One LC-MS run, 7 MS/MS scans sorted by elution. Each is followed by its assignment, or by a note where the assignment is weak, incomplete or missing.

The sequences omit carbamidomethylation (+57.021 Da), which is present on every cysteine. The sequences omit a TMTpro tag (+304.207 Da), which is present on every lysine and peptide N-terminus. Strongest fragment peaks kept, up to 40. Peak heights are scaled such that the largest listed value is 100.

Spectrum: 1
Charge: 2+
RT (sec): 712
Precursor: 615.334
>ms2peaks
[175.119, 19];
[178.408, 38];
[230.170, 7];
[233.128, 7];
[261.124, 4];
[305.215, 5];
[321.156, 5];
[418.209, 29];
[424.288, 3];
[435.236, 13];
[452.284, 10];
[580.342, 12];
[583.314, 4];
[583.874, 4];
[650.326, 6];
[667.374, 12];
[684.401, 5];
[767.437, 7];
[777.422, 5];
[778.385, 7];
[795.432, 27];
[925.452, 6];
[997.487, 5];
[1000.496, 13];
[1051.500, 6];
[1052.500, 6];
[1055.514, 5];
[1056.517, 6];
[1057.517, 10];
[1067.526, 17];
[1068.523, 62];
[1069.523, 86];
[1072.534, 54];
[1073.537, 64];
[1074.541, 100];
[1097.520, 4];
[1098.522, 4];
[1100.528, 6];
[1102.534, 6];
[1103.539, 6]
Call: FQSQPYR
Probability: 99%
Backbone bonds with an ion: 5 of 6
Precursor neutral mass: 1228.653 Da
Order not shown by the fragments: P5-Y6
Fragment assignments: 418.21 -> y3-NH3, 795.43 -> b4, 175.12 -> y1, 435.24 -> y3, 667.37 -> b3, 580.34 -> b2, 452.28 -> b1, 778.39 -> y6, 767.44 -> a4, 650.33 -> y5, 305.22 -> cleaved tag, 321.16 -> y2-NH3, 777.42 -> b4-H2O, 424.29 -> a1

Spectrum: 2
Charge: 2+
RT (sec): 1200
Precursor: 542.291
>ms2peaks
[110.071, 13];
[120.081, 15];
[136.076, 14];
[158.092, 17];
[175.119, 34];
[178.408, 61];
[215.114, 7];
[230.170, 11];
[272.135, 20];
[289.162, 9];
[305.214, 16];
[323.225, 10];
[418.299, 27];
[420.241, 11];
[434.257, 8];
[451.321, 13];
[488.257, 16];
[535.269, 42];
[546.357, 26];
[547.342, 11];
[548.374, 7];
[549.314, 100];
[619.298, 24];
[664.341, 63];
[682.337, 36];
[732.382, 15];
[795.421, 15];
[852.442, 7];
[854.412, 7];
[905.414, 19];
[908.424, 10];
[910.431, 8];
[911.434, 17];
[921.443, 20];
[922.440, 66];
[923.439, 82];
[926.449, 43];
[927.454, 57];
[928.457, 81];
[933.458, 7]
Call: DDFLGGR
Probability: 99%
Backbone bonds with an ion: 6 of 6
Precursor neutral mass: 1082.567 Da
Order not shown by the fragments: none
Fragment assignments: 549.31 -> y5, 664.34 -> y6, 535.27 -> b2, 682.34 -> b3, 175.12 -> y1, 272.14 -> y3-NH3, 158.09 -> y1-NH3, 305.21 -> cleaved tag, 120.08 -> imm(F), 795.42 -> b4, 420.24 -> b1, 289.16 -> y3, 215.11 -> y2-NH3, 852.44 -> b5

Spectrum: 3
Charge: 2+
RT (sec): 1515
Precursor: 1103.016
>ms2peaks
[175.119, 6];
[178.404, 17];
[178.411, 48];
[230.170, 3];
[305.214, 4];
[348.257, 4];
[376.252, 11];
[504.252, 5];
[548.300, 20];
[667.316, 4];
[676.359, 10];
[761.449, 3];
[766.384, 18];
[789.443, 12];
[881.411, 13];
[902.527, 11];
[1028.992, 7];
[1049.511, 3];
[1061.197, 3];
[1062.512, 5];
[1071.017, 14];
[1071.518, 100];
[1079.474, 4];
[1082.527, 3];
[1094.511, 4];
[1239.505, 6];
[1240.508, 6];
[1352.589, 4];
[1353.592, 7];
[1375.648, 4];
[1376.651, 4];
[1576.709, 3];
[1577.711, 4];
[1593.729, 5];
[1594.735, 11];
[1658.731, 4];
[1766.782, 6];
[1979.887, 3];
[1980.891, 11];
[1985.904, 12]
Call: AGDQIICM[Oxidation]DDVYGGTNR
Probability: 99%
Backbone bonds with an ion: 10 of 16
Precursor neutral mass: 2204.017 Da
Order not shown by the fragments: G2-D3, C7-D9, G13-N16
Fragment assignments: 548.30 -> b3, 766.38 -> y7, 1071.02 -> parent-CH4SO^2, 881.41 -> y8, 789.44 -> b5, 376.25 -> b1, 902.53 -> b6, 676.36 -> b4, 1353.59 -> y12-CH4SO isotope, 1240.51 -> y11-CH4SO isotope, 1239.51 -> y11-CH4SO, 175.12 -> y1, 1593.73 -> y14-CH4SO, 504.25 -> y5, 1352.59 -> y12-CH4SO, 667.32 -> y6, 1376.65 -> b10-CH4SO isotope, 1094.51 -> parent-NH3^2, 1079.47 -> y10-CH4SO, 348.26 -> a1, 1375.65 -> b10-CH4SO, 305.21 -> cleaved tag, 761.45 -> a5

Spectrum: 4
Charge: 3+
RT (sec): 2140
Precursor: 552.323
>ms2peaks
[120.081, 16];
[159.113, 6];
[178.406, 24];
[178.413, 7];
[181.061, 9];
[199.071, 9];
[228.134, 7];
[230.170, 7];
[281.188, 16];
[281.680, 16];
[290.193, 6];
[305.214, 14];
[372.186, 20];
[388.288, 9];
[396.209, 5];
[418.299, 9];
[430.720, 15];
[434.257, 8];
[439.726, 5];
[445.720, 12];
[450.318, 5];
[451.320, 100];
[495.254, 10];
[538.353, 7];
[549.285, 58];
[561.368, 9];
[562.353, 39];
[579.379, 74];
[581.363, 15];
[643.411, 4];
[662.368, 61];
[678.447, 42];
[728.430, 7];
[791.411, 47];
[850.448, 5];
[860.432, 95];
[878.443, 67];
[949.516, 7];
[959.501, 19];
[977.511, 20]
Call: EDLESVVQK
Probability: 99%
Backbone bonds with an ion: 8 of 8
Precursor neutral mass: 1653.947 Da
Order not shown by the fragments: none
Fragment assignments: 451.32 -> y1, 860.43 -> b5-H2O, 579.38 -> y2, 878.44 -> b5, 662.37 -> b3, 549.29 -> b2, 791.41 -> b4, 678.45 -> y3, 562.35 -> y2-NH3, 977.51 -> b6, 959.50 -> b6-H2O, 281.68 -> y2-NH3^2, 305.21 -> cleaved tag, 561.37 -> y2-H2O, 434.26 -> b1, 949.52 -> a6, 228.13 -> int VQ, 290.19 -> y2^2, 850.45 -> a5

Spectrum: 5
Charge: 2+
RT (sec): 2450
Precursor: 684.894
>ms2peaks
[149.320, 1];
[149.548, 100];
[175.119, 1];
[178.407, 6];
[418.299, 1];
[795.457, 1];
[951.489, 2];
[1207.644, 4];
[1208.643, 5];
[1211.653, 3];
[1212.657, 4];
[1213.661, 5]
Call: IFETVNSVR
Probability: 90%
Backbone bonds with an ion: 3 of 8
Precursor neutral mass: 1367.773 Da
Order not shown by the fragments: F2-T4, V5-V8
Fragment assignments: 951.49 -> y8, 175.12 -> y1, 418.30 -> b1, 795.46 -> b4

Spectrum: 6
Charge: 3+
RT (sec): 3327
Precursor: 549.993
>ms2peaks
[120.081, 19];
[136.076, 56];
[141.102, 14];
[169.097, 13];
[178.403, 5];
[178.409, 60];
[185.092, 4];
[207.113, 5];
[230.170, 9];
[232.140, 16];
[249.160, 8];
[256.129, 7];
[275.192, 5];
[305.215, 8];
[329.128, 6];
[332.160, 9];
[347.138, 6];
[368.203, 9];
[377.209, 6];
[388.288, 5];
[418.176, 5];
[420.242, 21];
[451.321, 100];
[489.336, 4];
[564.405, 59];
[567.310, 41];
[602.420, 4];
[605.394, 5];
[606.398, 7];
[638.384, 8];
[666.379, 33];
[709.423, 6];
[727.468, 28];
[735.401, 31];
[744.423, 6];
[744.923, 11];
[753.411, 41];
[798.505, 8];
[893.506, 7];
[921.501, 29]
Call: DFVSPAYLK
Probability: 99%
Backbone bonds with an ion: 8 of 8
Precursor neutral mass: 1646.957 Da
Order not shown by the fragments: none
Fragment assignments: 451.32 -> y1, 564.41 -> y2, 136.08 -> imm(Y), 753.41 -> b4, 567.31 -> b2, 666.38 -> b3, 735.40 -> b4-H2O, 921.50 -> b6, 727.47 -> y3, 420.24 -> b1, 120.08 -> imm(F), 141.10 -> int PA-CO, 169.10 -> int PA, 332.16 -> int PAY, 798.51 -> y4, 305.22 -> cleaved tag, 638.38 -> a3, 256.13 -> int SPA, 893.51 -> a6, 185.09 -> int SP

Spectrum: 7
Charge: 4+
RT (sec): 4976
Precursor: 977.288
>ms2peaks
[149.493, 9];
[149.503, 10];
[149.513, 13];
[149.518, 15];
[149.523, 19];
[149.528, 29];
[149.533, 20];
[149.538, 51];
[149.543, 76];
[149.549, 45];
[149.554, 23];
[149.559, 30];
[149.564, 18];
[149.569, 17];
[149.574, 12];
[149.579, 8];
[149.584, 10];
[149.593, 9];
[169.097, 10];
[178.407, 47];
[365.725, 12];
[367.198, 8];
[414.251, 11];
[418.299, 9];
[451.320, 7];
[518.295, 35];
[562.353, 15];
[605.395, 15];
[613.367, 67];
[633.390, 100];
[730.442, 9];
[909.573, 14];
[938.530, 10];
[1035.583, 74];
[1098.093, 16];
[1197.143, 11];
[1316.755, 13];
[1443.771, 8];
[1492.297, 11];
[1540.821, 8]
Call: LSGAPPPPPSAPARPCPAPAPTPTPAIPPIDPEVLR
Probability: 60%
Precursor neutral mass: 3905.123 Da
Fragment assignments: 633.39 -> b4, 1035.58 -> y9, 613.37 -> y5, 518.30 -> y9^2, 605.40 -> a4, 562.35 -> b3, 1316.76 -> y12, 938.53 -> y8, 418.30 -> b1, 730.44 -> b5, 367.20 -> int PAPT

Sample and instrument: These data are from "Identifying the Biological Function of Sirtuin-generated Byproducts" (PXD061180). Organism(s): Homo sapiens. Sample details: strain: HCT116; material: cell lysate; extract: soluble fraction after 48-58 °C heat gradient; multiplexed treatments: water control, O-acetyl-ADP-ribose, ADP-ribose, nicotinamide, NAD, AMP (1 mM each). The proteins underwent trypsin digestion. Spectra from Orbitrap Fusion Lumos, fragmentation method HCD.